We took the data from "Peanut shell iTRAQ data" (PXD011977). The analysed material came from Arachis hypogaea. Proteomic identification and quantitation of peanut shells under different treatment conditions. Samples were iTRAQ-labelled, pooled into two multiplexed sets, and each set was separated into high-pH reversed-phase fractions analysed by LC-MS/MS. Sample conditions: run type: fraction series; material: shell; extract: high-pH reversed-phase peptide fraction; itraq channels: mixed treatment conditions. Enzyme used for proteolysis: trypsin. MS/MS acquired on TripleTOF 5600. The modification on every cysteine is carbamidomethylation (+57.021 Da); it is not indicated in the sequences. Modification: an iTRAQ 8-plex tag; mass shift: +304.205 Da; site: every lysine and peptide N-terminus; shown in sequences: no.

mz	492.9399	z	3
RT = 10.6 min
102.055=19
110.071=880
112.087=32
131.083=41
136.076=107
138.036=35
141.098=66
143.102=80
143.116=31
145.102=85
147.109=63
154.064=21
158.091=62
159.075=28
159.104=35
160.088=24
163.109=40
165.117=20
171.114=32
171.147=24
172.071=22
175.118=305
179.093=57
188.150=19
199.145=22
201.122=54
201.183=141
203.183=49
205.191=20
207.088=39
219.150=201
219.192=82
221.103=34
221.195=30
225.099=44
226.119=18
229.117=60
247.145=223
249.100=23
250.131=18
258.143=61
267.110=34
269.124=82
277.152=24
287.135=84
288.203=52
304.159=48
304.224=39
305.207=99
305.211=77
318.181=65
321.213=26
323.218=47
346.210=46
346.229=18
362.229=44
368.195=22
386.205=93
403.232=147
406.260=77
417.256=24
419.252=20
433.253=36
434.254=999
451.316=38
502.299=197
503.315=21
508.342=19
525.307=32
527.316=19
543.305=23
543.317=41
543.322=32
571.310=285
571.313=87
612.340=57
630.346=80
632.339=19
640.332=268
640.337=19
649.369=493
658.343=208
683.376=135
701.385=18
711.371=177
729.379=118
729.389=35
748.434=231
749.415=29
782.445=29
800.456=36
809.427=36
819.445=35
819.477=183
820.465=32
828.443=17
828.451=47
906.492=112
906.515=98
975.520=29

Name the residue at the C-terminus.
Arginine, R.

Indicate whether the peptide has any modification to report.
No.

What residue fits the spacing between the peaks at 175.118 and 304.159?
Difference 129.041, in line with glutamate (E) (residue mass 129.043).

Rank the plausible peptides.
EHSAVFVVER - 0.99

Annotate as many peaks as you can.
E immonium at 102.055 | H immonium at 110.071 | R-NH3 immonium at 112.087 | int SA-CO at 131.083 | int AV-CO at 143.116 | y1-NH3 at 158.091 | int SA at 159.075 | int AV at 171.114 | int VV-CO at 171.147 | y1 at 175.118 | int VV at 199.145 | int VE-CO at 201.122 | int HS-H2O at 207.088 | int VF-CO at 219.150 | int HS at 225.099 | int VE at 229.117 | int VF at 247.145 | int SAV at 258.143 | b2-H2O^2 at 277.152 | y2-NH3 at 287.135 | y2 at 304.159 | cleaved tag at 305.211 | int AVF at 318.181 | int VFV at 346.210 | y3-NH3 at 386.205 | y3 at 403.232 | a1 at 406.260 | b1 at 434.254 | y4 at 502.299 | a2 at 543.317 | b2 at 571.313 | a3 at 630.346 | y5-NH3 at 632.339 | b3-H2O at 640.337 | y5 at 649.369 | b3 at 658.343 | a4 at 701.385 | b4-H2O at 711.371 | b4 at 729.379 | y6 at 748.434 | a5 at 800.456 | y7 at 819.477 | b5 at 828.451 | y8 at 906.515 | b6 at 975.520

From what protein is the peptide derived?
Uncharacterized protein (Ahy_B06g080848, A0A444YJA2), residues 417 to 426; the same sequence is also encoded elsewhere (other genes: 1).